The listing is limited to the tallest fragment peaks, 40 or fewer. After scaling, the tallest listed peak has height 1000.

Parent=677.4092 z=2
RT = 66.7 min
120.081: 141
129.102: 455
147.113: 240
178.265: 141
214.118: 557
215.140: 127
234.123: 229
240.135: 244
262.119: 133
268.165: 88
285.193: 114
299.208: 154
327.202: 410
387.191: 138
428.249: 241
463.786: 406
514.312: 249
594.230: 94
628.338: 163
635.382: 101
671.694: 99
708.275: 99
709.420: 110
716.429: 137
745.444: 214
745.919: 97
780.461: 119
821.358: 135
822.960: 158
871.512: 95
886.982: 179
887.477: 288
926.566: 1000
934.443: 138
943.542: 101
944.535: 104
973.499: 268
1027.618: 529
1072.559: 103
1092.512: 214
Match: (+43.01)-GLITPIIKDAAAK
Confidence in the match: 0.35
Peak labels: y1 (147.113), y7 (716.429), y9 (926.566), y9++ (463.786), y10 (1027.618), y10++ (514.312), b2 (214.118), b3 (327.202), b4 (428.249), y1-H2O (129.102), a3 (299.208), internal IT (215.140)

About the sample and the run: Derived from Mus musculus. Conditions of this sample: material: kidney; time: adult; extract: 80S ribosome (monosome) proteins. Digestion was done with trypsin. The instrument was Orbitrap Fusion Lumos, and the fragmentation method was HCD.